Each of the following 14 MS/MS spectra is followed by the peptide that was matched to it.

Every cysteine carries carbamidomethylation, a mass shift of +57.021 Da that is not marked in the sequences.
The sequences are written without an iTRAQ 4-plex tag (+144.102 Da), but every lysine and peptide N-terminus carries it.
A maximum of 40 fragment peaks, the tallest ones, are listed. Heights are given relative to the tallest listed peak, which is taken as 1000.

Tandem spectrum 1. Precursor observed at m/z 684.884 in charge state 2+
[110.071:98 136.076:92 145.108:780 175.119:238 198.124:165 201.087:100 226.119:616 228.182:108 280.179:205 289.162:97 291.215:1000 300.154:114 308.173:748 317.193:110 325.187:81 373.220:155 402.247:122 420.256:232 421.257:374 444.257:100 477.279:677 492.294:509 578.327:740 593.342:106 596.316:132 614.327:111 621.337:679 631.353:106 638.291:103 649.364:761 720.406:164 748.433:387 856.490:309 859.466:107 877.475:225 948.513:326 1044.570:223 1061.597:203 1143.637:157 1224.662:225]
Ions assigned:
* 136.076 = immonium Y
* 145.108 = whole tag
* 201.087 = internal-AE
* 280.179 = a1
* 291.215 = y1
* 300.154 = internal-AEV
* 308.173 = b1
* 325.187 = y5 2+
* 402.247 = y2-H2O
* 420.256 = y2
* 421.257 = b2
* 477.279 = y3
* 492.294 = b3
* 578.327 = y4
* 593.342 = a4
* 621.337 = b4
* 631.353 = y5-H2O
* 649.364 = y5
* 720.406 = b5
* 748.433 = y6
* 859.466 = y7-H2O
* 877.475 = y7
* 948.513 = y8
* 1044.570 = y9-NH3
* 1061.597 = y9
Sequence: YLAEVATGEK [99%]
Share of listed intensity explained: 77%; Backbone bonds with an ion: 9 of 9; Measured neutral mass: 1367.753 Da

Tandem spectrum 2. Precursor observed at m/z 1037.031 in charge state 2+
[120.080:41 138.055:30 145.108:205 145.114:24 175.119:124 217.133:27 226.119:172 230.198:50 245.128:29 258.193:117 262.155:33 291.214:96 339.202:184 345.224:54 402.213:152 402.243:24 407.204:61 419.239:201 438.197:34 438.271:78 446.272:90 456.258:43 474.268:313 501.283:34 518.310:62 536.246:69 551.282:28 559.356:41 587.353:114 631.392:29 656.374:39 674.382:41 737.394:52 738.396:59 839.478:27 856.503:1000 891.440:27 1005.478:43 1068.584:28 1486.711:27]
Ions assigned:
* 120.080 = immonium F
* 145.108 = whole tag
* 175.119 = y1
* 217.133 = internal-PF-CO
* 226.119 = internal-PQ
* 230.198 = a1
* 245.128 = internal-PF
* 258.193 = b1
* 339.202 = internal-PQI
* 345.224 = b2
* 402.213 = y3-NH3
* 419.239 = y3
* 438.197 = internal-PDPQ
* 438.271 = internal-PQIV
* 446.272 = a3
* 456.258 = b3-H2O
* 474.268 = b3
* 501.283 = y4-NH3
* 518.310 = y4
* 551.282 = internal-PDPQI
* 559.356 = a4
* 587.353 = b4
* 631.392 = y5
* 656.374 = b5-H2O
* 674.382 = b5
* 839.478 = y7-NH3
* 856.503 = y7
* 891.440 = b7
* 1005.478 = b8
* 1068.584 = y9
* 1486.711 = y13
Sequence: ISELSGCNPDPQIVPFR [99%]
Share of listed intensity explained: 89%; Backbone bonds with an ion: 12 of 16; Measured neutral mass: 2072.047 Da

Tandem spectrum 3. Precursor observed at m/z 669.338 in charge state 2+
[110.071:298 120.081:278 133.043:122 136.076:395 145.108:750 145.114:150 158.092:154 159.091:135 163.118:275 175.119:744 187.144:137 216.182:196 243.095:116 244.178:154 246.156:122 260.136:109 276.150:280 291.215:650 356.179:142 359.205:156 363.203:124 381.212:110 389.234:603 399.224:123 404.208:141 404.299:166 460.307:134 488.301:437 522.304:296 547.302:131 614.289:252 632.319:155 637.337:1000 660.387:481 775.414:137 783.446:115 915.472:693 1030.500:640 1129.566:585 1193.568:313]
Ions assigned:
* 133.043 = immonium C(cam)
* 145.108 = whole tag
* 158.092 = y1-NH3
* 175.119 = y1
* 216.182 = a1
* 244.178 = b1
* 359.205 = b2
* 547.302 = y4
* 614.289 = b5-CH4SO
* 637.337 = prec-CH4SO 2+
* 660.387 = y5
* 775.414 = y6
* 915.472 = y8-CH4SO
* 1030.500 = y9-CH4SO
Sequence: VDGM(ox)DILCVR [99%]
Share of listed intensity explained: 47%; Backbone bonds with an ion: 6 of 9; Measured neutral mass: 1336.661 Da

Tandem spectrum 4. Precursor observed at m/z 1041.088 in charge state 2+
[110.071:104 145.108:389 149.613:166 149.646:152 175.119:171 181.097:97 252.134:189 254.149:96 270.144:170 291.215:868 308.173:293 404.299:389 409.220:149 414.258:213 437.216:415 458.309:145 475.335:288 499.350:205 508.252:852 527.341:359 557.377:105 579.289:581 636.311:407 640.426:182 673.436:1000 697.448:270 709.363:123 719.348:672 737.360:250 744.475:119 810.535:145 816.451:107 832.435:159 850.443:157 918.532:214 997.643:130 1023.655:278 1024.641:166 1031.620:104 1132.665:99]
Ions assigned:
* 145.108 = whole tag
* 252.134 = internal-APT-H2O
* 270.144 = internal-APT
* 291.215 = y1
* 308.173 = b1
* 404.299 = y2
* 409.220 = a2
* 437.216 = b2
* 458.309 = y3-NH3
* 475.335 = y3
* 508.252 = b3
* 579.289 = b4
* 636.311 = b5
* 673.436 = y5
* 709.363 = a6
* 719.348 = b6-H2O
* 737.360 = b6
* 744.475 = y6
* 832.435 = b7-H2O
* 850.443 = b7
* 918.532 = y8
* 1031.620 = y9
* 1132.665 = y10
Sequence: YEAAGTLVTLSSAPTAIK [99%]
Share of listed intensity explained: 73%; Backbone bonds with an ion: 15 of 17; Measured neutral mass: 2080.161 Da

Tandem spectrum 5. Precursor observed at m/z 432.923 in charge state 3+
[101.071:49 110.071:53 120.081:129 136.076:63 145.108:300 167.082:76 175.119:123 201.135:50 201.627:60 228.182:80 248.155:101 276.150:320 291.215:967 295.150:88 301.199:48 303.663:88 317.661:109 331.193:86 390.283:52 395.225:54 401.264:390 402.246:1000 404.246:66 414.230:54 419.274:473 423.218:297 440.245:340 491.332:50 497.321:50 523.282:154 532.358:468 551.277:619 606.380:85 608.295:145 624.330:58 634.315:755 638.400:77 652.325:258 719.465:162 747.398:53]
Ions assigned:
* 101.071 = immonium Q
* 120.081 = immonium F
* 145.108 = whole tag
* 201.627 = y2-NH3 2+
* 248.155 = a1
* 276.150 = b1
* 291.215 = y1
* 395.225 = a2
* 401.264 = y2-H2O
* 402.246 = y2-NH3
* 419.274 = y2
* 423.218 = b2
* 523.282 = a3
* 532.358 = y3
* 551.277 = b3
* 624.330 = a4
* 634.315 = b4-H2O
* 652.325 = b4
* 747.398 = b5-H2O
Sequence: MFQTLIQK [99%]
Share of listed intensity explained: 77%; Backbone bonds with an ion: 7 of 7; Measured neutral mass: 1295.747 Da

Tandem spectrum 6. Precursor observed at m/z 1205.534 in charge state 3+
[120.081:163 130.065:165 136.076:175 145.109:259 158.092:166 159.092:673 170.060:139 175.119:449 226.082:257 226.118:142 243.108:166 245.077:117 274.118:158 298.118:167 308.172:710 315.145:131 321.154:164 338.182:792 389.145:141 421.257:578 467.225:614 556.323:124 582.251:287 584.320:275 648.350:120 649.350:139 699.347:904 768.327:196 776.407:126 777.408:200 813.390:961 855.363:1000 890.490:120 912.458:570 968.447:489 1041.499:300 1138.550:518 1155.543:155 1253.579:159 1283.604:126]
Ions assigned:
* 120.081 = immonium F
* 136.076 = immonium Y
* 145.109 = whole tag
* 158.092 = y1-NH3
* 159.092 = immonium W
* 175.119 = y1
* 243.108 = internal-NQ
* 245.077 = internal-DE
* 274.118 = internal-SW
* 308.172 = b1
* 315.145 = internal-QW
* 321.154 = y2-NH3
* 338.182 = y2
* 389.145 = internal-SWD
* 421.257 = b2
* 467.225 = y3
* 556.323 = a3
* 582.251 = y4
* 584.320 = b3
* 699.347 = b4
* 768.327 = y5
* 813.390 = b5
* 855.363 = y6
* 912.458 = b6
* 968.447 = y7
* 1041.499 = b7
* 1138.550 = y9
* 1155.543 = b8
* 1253.579 = y10
* 1283.604 = b9
Sequence: YIYDNVENQWQEFDMNQDGLISWDEYR [99%]
Share of listed intensity explained: 88%; Backbone bonds with an ion: 18 of 26; Measured neutral mass: 3613.580 Da

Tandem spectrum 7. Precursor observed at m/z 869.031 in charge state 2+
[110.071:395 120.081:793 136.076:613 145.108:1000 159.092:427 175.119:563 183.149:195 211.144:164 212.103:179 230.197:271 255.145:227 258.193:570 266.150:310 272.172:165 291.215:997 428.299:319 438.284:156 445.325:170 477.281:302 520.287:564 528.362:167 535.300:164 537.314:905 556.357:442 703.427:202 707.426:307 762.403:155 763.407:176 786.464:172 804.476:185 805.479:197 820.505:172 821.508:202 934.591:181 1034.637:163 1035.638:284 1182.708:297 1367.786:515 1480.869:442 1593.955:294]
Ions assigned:
* 120.081 = immonium F
* 145.108 = whole tag
* 175.119 = y1
* 183.149 = internal-IP-CO
* 211.144 = internal-IP
* 230.197 = a1
* 255.145 = y2-NH3
* 258.193 = b1
* 266.150 = internal-PPA
* 272.172 = y2
* 428.299 = b3
* 520.287 = y5-NH3
* 528.362 = a4
* 537.314 = y5
* 556.357 = b4
* 703.427 = b5
* 707.426 = y7
* 786.464 = b6-H2O
* 804.476 = b6
* 820.505 = y8
* 1034.637 = y10
Sequence: LLGQFTLIGIPPAPR [99%]
Share of listed intensity explained: 56%; Backbone bonds with an ion: 10 of 14; Measured neutral mass: 1736.047 Da

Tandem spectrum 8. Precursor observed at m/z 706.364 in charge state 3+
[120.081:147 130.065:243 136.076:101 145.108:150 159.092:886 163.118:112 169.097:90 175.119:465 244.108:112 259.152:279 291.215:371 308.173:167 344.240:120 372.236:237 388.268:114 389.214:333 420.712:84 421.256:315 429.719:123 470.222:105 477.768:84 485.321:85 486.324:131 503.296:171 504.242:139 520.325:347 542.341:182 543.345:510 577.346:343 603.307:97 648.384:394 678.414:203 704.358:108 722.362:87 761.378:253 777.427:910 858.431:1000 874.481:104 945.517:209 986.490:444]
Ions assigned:
* 136.076 = immonium Y
* 145.108 = whole tag
* 159.092 = immonium W
* 169.097 = internal-PA
* 175.119 = y1
* 244.108 = y4-NH3 2+
* 308.173 = b1
* 389.214 = y3
* 420.712 = y8-H2O 2+
* 421.256 = b2
* 429.719 = y8 2+
* 470.222 = internal-PGTVD
* 504.242 = y4
* 520.325 = b3
* 577.346 = b4
* 603.307 = y5
* 648.384 = b5
* 704.358 = y6
* 761.378 = y7
* 777.427 = b6
* 858.431 = y8
* 874.481 = b7
* 945.517 = b8
* 986.490 = y10
Sequence: YLVGAEPAWGAPGTVDVDR [99%]
Share of listed intensity explained: 70%; Backbone bonds with an ion: 16 of 18; Measured neutral mass: 2116.070 Da

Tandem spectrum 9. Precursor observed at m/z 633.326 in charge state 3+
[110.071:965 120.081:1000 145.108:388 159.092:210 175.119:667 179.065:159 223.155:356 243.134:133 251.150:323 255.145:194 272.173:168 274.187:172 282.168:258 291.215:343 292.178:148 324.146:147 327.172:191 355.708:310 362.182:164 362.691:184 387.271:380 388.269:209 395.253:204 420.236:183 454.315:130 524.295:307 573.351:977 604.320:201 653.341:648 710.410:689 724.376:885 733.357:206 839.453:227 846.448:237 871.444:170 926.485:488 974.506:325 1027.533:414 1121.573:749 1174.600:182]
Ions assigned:
* 110.071 = immonium H
* 120.081 = immonium F
* 145.108 = whole tag
* 159.092 = immonium W
* 175.119 = y1
* 243.134 = internal-LE
* 274.187 = y2
* 282.168 = b1
* 324.146 = internal-HW
* 327.172 = b4 2+
* 355.708 = y5 2+
* 362.691 = b5 2+
* 387.271 = y3
* 395.253 = b2
* 524.295 = b3
* 573.351 = y4
* 653.341 = b4
* 710.410 = y5
* 724.376 = b5
* 839.453 = y6
* 871.444 = b6
* 926.485 = y7
* 1027.533 = y8
* 1174.600 = y9
Sequence: HLEEAFTSEHWLVR [99%]
Share of listed intensity explained: 71%; Backbone bonds with an ion: 13 of 13; Measured neutral mass: 1896.956 Da

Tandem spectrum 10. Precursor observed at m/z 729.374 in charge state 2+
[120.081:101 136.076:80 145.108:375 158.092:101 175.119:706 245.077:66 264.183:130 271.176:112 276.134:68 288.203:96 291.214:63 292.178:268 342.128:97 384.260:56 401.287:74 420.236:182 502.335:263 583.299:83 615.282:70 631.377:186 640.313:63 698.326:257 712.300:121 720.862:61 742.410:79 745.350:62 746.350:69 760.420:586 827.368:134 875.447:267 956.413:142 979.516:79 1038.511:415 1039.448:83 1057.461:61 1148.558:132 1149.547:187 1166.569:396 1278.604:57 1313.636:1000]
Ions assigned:
* 120.081 = immonium F
* 136.076 = immonium Y
* 145.108 = whole tag
* 158.092 = y1-NH3
* 175.119 = y1
* 245.077 = internal-DE
* 264.183 = a1
* 271.176 = y2-NH3
* 288.203 = y2
* 292.178 = b1
* 384.260 = y3-NH3
* 401.287 = y3
* 420.236 = b2
* 502.335 = y4
* 583.299 = b3
* 631.377 = y5
* 698.326 = b4
* 720.862 = prec-NH3 2+
* 742.410 = y6-H2O
* 760.420 = y6
* 827.368 = b5
* 875.447 = y7
* 956.413 = b6
* 1038.511 = y8
* 1039.448 = b7-H2O
* 1057.461 = b7
* 1148.558 = y9-H2O
* 1149.547 = y9-NH3
* 1166.569 = y9
Sequence: FQYDEETLLR [99%]
Share of listed intensity explained: 76%; Backbone bonds with an ion: 9 of 9; Measured neutral mass: 1456.733 Da

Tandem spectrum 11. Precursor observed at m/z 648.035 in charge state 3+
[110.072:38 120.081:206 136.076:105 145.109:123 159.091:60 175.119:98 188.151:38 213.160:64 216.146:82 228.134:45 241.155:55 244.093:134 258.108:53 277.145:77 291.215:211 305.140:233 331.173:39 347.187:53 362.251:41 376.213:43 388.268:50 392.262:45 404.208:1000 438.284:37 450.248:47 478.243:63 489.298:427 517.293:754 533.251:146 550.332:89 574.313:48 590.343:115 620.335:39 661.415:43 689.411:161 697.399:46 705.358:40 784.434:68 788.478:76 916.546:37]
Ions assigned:
* 120.081 = immonium F
* 145.109 = whole tag
* 228.134 = internal-AGV
* 291.215 = y1
* 392.262 = y2
* 550.332 = y4
* 590.343 = b5
* 661.415 = a6
* 689.411 = b6
* 697.399 = y5
* 784.434 = y6
* 788.478 = b7
* 916.546 = b8
Sequence: LGFAGVVQEISFGTTK [99%]
Share of listed intensity explained: 25%; Backbone bonds with an ion: 9 of 15; Measured neutral mass: 1941.083 Da

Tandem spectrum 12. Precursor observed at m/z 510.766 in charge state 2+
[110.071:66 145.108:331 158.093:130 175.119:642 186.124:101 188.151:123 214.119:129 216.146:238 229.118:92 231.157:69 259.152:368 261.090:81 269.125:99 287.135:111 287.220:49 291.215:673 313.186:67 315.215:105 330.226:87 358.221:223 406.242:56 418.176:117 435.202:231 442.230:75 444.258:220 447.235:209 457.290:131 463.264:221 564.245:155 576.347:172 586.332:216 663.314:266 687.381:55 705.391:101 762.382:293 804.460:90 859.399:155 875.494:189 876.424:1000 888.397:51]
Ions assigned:
* 145.108 = whole tag
* 158.093 = y1-NH3
* 175.119 = y1
* 231.157 = a1
* 259.152 = b1
* 287.135 = y2-NH3
* 330.226 = a2
* 358.221 = b2
* 418.176 = y3-NH3
* 435.202 = y3
* 457.290 = b3
* 564.245 = y4
* 586.332 = b4
* 663.314 = y5
* 762.382 = y6
Sequence: NVVEMER [99%]
Share of listed intensity explained: 43%; Backbone bonds with an ion: 5 of 6; Measured neutral mass: 1019.517 Da

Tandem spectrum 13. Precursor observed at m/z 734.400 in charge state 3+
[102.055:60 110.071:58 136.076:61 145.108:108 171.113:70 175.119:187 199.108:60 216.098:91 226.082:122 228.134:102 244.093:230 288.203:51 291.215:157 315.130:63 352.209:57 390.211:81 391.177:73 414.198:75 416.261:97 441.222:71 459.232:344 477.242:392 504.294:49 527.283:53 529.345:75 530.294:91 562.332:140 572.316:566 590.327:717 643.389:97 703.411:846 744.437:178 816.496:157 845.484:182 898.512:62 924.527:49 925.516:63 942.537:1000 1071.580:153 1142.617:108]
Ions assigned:
* 102.055 = immonium E
* 145.108 = whole tag
* 171.113 = internal-PT-CO
* 175.119 = y1
* 199.108 = internal-PT
* 216.098 = internal-TN
* 226.082 = internal-NE-H2O
* 228.134 = internal-IN
* 244.093 = internal-NE
* 288.203 = y2
* 315.130 = internal-NEA
* 390.211 = b3
* 414.198 = internal-PTTN
* 416.261 = y3
* 459.232 = b4-H2O
* 477.242 = b4
* 527.283 = y9-H2O 2+
* 529.345 = y4
* 562.332 = a5
* 572.316 = b5-H2O
* 590.327 = b5
* 643.389 = y5
* 703.411 = b6
* 744.437 = y6
* 816.496 = b7
* 845.484 = y7
* 924.527 = y8-H2O
* 925.516 = y8-NH3
* 942.537 = y8
* 1071.580 = y9
* 1142.617 = y10
Sequence: ASSSILINEAEPTTNIQIR [99%]
Share of listed intensity explained: 91%; Backbone bonds with an ion: 15 of 18; Measured neutral mass: 2200.178 Da

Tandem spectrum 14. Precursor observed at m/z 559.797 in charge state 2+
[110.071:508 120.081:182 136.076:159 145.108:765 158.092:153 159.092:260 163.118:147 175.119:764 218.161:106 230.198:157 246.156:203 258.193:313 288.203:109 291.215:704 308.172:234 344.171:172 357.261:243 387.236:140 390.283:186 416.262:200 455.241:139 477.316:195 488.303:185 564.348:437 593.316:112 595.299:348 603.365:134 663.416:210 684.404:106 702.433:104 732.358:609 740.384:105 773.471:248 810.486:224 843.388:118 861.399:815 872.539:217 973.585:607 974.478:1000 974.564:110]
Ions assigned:
* 110.071 = immonium H
* 120.081 = immonium F
* 145.108 = whole tag
* 158.092 = y1-NH3
* 159.092 = immonium W
* 175.119 = y1
* 230.198 = a1
* 258.193 = b1
* 344.171 = y2-NH3
* 387.236 = b2
* 593.316 = b4-H2O
* 595.299 = y4
* 732.358 = y5
* 740.384 = b5-H2O
* 843.388 = y6-H2O
* 861.399 = y6
Sequence: IEHSFWR [99%]
Share of listed intensity explained: 47%; Backbone bonds with an ion: 4 of 6; Measured neutral mass: 1117.579 Da

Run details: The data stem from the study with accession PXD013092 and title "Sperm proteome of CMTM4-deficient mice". Sample from Mus musculus. Sample conditions: material: sperm; itraq mix: Cmtm4 knockout and wild type. The protease used was trypsin. Data acquired on Q Exactive.